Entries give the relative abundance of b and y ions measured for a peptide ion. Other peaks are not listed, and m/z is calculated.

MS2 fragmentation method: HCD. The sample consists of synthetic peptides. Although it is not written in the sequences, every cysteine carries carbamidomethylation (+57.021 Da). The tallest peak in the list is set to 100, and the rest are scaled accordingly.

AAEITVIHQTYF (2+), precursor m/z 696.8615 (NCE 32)
143.081 | 77 (b2)
166.086 | 31 (y1)
272.124 | 100 (b3)
329.150 | 23 (y2)
385.208 | 6 (b4)
454.237 | 13 (y7^2+)
486.256 | 5 (b5)
585.324 | 8 (b6)
695.315 | 38 (y5)
698.408 | 7 (b7)
808.399 | 15 (y6)
835.467 | 8 (b8)
907.467 | 10 (y7)
963.526 | 9 (b9)
1008.515 | 38 (y8)
1064.573 | 27 (b10)
1121.599 | 13 (y9)
1250.642 | 5 (y10)

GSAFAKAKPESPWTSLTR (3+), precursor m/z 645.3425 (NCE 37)
145.061 | 13 (b2)
175.119 | 20 (y1)
216.098 | 16 (b3)
276.167 | 5 (y2)
363.166 | 8 (b4)
389.251 | 6 (y3)
429.745 | 1 (b9^2+)
430.735 | 23 (y7^2+)
434.203 | 9 (b5)
474.251 | 2 (y8^2+)
476.283 | 39 (y4)
562.298 | 1 (b6)
577.330 | 100 (y5)
587.299 | 8 (y10^2+)
633.336 | 20 (b7)
651.346 | 10 (y11^2+)
686.865 | 2 (y12^2+)
750.912 | 8 (y13^2+)
761.430 | 6 (b8)
763.410 | 57 (y6)
786.431 | 10 (y14^2+)
858.483 | 2 (b9)
859.965 | 4 (y15^2+)
860.462 | 92 (y7)
895.483 | 2 (y16^2+)
947.495 | 41 (y8)
987.526 | 4 (b10)
1074.558 | 5 (b11)
1076.537 | 15 (y9)
1173.590 | 84 (y10)
1301.685 | 6 (y11)
1372.722 | 7 (y12)

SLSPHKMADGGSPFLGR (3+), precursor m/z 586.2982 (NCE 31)
175.119 | 25 (y1)
201.123 | 56 (b2)
232.140 | 7 (y2)
288.155 | 14 (b3)
295.176 | 72 (y5^2+)
338.692 | 7 (y6^2+)
345.224 | 13 (y3)
385.208 | 2 (b4)
484.237 | 7 (b9^2+)
492.293 | 26 (y4)
522.267 | 2 (b5)
554.266 | 2 (y11^2+)
584.774 | 3 (b12^2+)
589.346 | 100 (y5)
618.314 | 15 (y12^2+)
650.362 | 3 (b6)
676.378 | 10 (y6)
686.843 | 63 (y13^2+)
733.399 | 11 (y7)
735.370 | 48 (y14^2+)
778.886 | 37 (y15^2+)
790.421 | 34 (y8)
905.448 | 28 (y9)
976.485 | 15 (y10)
1107.525 | 23 (y11)
1168.542 | 10 (b12)
1235.620 | 10 (y12)

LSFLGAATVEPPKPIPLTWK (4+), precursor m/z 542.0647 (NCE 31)
147.113 | 20 (y1)
201.123 | 78 (b2)
322.692 | 16 (y5^2+)
333.192 | 17 (y2)
348.192 | 23 (b3)
427.760 | 8 (y7^2+)
434.240 | 17 (y3)
588.861 | 100 (y10^2+)
644.377 | 94 (y5)
653.382 | 10 (y11^2+)
753.440 | 9 (y13^2+)
854.513 | 43 (y7)
1079.661 | 14 (y9)
1176.714 | 68 (y10)
1305.757 | 10 (y11)

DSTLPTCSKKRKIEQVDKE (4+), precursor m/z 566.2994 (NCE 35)
148.060 | 10 (y1)
203.066 | 9 (b2)
276.155 | 10 (y2)
304.114 | 5 (b3)
391.182 | 4 (y3)
417.198 | 1 (b4)
490.251 | 1 (y4)
496.623 | 1 (y12^3+)
549.966 | 2 (y13^3+)
572.820 | 1 (y9^2+)
583.649 | 7 (y14^3+)
616.000 | 100 (y15^3+)
618.309 | 2 (y5)
636.867 | 1 (y10^2+)
653.695 | 13 (y16^3+)
687.377 | 3 (y17^3+)
700.915 | 1 (y11^2+)
716.388 | 1 (y18^3+)
744.431 | 2 (y12^2+)
747.352 | 1 (y6)
824.446 | 6 (y13^2+)
874.970 | 7 (y14^2+)
923.496 | 12 (y15^2+)
988.531 | 1 (y8)

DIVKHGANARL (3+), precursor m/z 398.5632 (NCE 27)
132.102 | 1 (y1)
229.118 | 13 (b2)
237.145 | 1 (y4^2+)
272.664 | 1 (y5^2+)
288.203 | 1 (y2)
297.174 | 3 (b5^2+)
301.174 | 1 (y6^2+)
325.685 | 3 (b6^2+)
328.187 | 1 (b3)
359.240 | 3 (y3)
361.203 | 7 (b7^2+)
369.704 | 61 (y7^2+)
418.225 | 1 (b8^2+)
433.751 | 23 (y8^2+)
473.283 | 13 (y4)
483.286 | 100 (y9^2+)
539.828 | 3 (y10^2+)
544.320 | 4 (y5)
593.341 | 1 (b5)
601.342 | 20 (y6)
650.362 | 1 (b6)
738.401 | 14 (y7)

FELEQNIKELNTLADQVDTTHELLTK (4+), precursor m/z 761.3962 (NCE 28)
147.113 | 7 (y1)
248.160 | 13 (y2)
277.118 | 100 (b2)
361.245 | 8 (y3)
390.202 | 16 (b3)
471.766 | 5 (y8^2+)
474.329 | 4 (y4)
519.245 | 7 (b4)
529.280 | 4 (y9^2+)
562.297 | 2 (y15^3+)
566.288 | 6 (b9^2+)
578.814 | 6 (y10^2+)
600.311 | 2 (y16^3+)
603.371 | 4 (y5)
622.830 | 3 (b10^2+)
642.843 | 9 (y11^2+)
647.304 | 3 (b5)
679.851 | 3 (b11^2+)
700.357 | 20 (y12^2+)
723.718 | 7 (y19^3+)
730.375 | 8 (b12^2+)
735.875 | 43 (y13^2+)
740.430 | 7 (y6)
761.413 | 84 (y20^3+)
792.417 | 25 (y14^2+)
799.427 | 9 (y21^3+)
841.478 | 6 (y7)
842.113 | 14 (y22^3+)
842.941 | 16 (y15^2+)
874.430 | 6 (b7)
885.128 | 27 (y23^3+)
899.963 | 17 (y16^2+)
922.822 | 77 (y24^3+)
942.525 | 8 (y8)
956.505 | 5 (y17^2+)
965.836 | 9 (y25^3+)
966.157 | 22 (b25^3+)
1021.026 | 5 (y18^2+)
1057.552 | 21 (y9)
1085.073 | 4 (y19^2+)
1131.568 | 6 (b9)
1156.621 | 7 (y10)
1244.652 | 3 (b10)
1284.679 | 3 (y11)
1399.706 | 4 (y12)
1470.743 | 4 (y13)

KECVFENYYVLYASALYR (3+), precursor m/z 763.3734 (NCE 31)
175.119 | 32 (y1)
338.182 | 9 (y2)
451.266 | 9 (y3)
522.303 | 22 (y4)
535.734 | 12 (b8^2+)
609.336 | 44 (y5)
617.266 | 10 (b9^2+)
680.373 | 76 (y6)
691.361 | 11 (y11^2+)
723.342 | 14 (b11^2+)
843.436 | 100 (y7)
907.398 | 12 (b7)
956.520 | 63 (y8)
1055.588 | 35 (y9)
1070.461 | 39 (b8)
1233.525 | 23 (b9)
1332.593 | 17 (b10)

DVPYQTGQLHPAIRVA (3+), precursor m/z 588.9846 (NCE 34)
189.123 | 2 (y2)
215.103 | 13 (b2)
312.155 | 3 (b3)
313.703 | 11 (y6^2+)
345.224 | 9 (y3)
382.232 | 7 (y7^2+)
438.774 | 1 (y8^2+)
458.309 | 4 (y4)
531.314 | 10 (y10^2+)
581.838 | 25 (y11^2+)
626.398 | 100 (y6)
645.867 | 20 (y12^2+)
727.399 | 20 (y13^2+)
763.457 | 20 (y7)
775.926 | 9 (y14^2+)
876.541 | 6 (y8)
1061.621 | 4 (y10)
1162.669 | 4 (y11)

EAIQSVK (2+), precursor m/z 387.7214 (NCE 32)
147.113 | 100 (y1)
201.087 | 7 (b2)
246.181 | 21 (y2)
287.682 | 4 (y5^2+)
333.213 | 76 (y3)
461.272 | 60 (y4)
574.356 | 39 (y5)
645.393 | 10 (y6)

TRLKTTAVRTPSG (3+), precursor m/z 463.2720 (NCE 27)
250.171 | 4 (b4^2+)
258.156 | 10 (b2)
260.124 | 15 (y3)
300.695 | 37 (b5^2+)
308.674 | 3 (y6^2+)
344.193 | 8 (y7^2+)
351.219 | 25 (b6^2+)
361.172 | 7 (y4)
371.240 | 7 (b3)
386.737 | 14 (b7^2+)
394.717 | 12 (y8^2+)
499.335 | 89 (b4)
514.322 | 11 (b9^2+)
517.273 | 37 (y5)
564.846 | 23 (b10^2+)
600.383 | 15 (b5)
616.341 | 84 (y6)
656.888 | 18 (b12^2+)
687.378 | 100 (y7)
701.430 | 3 (b6)
788.426 | 51 (y8)
889.474 | 8 (y9)

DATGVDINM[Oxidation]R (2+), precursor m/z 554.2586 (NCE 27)
175.119 | 4 (y1)
187.071 | 27 (b2)
288.119 | 15 (b3)
322.154 | 3 (y2)
332.658 | 1 (y5^2+)
345.140 | 15 (b4)
382.192 | 8 (y6^2+)
410.703 | 4 (y7^2+)
436.197 | 23 (y3)
444.209 | 11 (b5)
461.227 | 35 (y8^2+)
496.745 | 1 (y9^2+)
549.281 | 21 (y4)
559.236 | 3 (b6)
664.308 | 100 (y5)
672.320 | 1 (b7)
763.377 | 24 (y6)
820.398 | 59 (y7)
921.446 | 16 (y8)
992.483 | 1 (y9)

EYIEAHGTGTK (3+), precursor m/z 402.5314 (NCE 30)
147.113 | 39 (y1)
248.160 | 6 (y2)
293.113 | 4 (b2)
300.659 | 87 (y6^2+)
305.182 | 5 (y3)
336.177 | 73 (y7^2+)
400.698 | 100 (y8^2+)
406.230 | 10 (y4)
457.241 | 78 (y9^2+)
463.251 | 80 (y5)
538.772 | 5 (y10^2+)
600.310 | 41 (y6)
606.277 | 5 (b5)
671.347 | 49 (y7)
800.390 | 30 (y8)

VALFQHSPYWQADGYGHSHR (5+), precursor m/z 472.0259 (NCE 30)
171.113 | 36 (b2)
175.119 | 39 (y1)
268.638 | 15 (y4^2+)
284.197 | 12 (b3)
297.149 | 32 (y5^2+)
312.178 | 16 (y2)
378.680 | 21 (y6^2+)
392.211 | 2 (b7^2+)
399.210 | 51 (y3)
407.191 | 72 (y7^2+)
440.737 | 9 (b8^2+)
464.705 | 64 (y8^2+)
500.223 | 100 (y9^2+)
522.269 | 3 (b9^2+)
536.269 | 26 (y4)
564.253 | 3 (y10^2+)
593.290 | 67 (y5)
615.309 | 3 (b10^2+)
657.292 | 3 (y11^2+)
696.383 | 3 (b6)
756.354 | 8 (y6)
783.415 | 20 (b7)
813.375 | 16 (y7)
880.468 | 2 (b8)
928.402 | 10 (y8)
999.439 | 8 (y9)
1043.531 | 23 (b9)